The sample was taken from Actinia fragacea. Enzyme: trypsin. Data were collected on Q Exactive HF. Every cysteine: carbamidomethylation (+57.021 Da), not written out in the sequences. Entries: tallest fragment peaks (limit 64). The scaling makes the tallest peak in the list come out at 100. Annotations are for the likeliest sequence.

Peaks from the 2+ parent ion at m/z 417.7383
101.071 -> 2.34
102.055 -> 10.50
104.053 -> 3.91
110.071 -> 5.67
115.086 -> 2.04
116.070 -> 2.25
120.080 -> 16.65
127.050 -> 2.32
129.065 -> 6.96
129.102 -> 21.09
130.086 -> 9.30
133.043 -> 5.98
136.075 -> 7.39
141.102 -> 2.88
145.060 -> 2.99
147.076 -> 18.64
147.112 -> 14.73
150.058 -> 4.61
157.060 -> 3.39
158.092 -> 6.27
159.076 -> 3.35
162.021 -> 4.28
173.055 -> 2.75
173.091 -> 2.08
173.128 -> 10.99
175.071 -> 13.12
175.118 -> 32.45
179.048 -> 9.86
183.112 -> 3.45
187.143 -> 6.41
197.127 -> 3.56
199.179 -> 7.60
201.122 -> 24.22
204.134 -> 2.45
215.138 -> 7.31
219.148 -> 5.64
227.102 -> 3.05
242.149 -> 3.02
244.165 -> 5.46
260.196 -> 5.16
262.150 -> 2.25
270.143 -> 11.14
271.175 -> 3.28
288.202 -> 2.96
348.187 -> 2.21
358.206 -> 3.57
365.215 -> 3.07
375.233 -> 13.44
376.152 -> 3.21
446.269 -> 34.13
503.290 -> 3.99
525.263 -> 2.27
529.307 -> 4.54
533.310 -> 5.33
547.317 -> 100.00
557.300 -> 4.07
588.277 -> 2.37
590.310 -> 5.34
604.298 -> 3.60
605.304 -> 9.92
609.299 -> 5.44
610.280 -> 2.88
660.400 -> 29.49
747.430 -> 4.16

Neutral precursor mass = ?
Applying (m/z − 1.00728) × 2 yields 833.462 Da.

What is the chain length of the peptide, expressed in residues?
A total of 8 residues.

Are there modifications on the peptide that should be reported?
No reportable modification.

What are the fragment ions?
147.076 [a2] | 157.060 [b2-H2O] | 158.092 [y1-NH3] | 159.076 [AS internal] | 173.091 [TA internal] | 173.128 [SI-CO internal] | 175.071 [b2] | 175.118 [y1] | 183.112 [SI-H2O internal] | 187.143 [IT-CO internal] | 197.127 [IT-H2O internal] | 201.122 [SI internal] | 215.138 [IT internal] | 270.143 [b3-H2O] | 271.175 [y2-NH3] | 288.202 [y2] | 358.206 [y3-NH3] | 365.215 [y7-H2O 2+] | 375.233 [y3] | 446.269 [y4] | 529.307 [y5-H2O] | 547.317 [y5] | 660.400 [y6] | 747.430 [y7]

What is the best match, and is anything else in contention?
  SSITASLR (prob. 99%)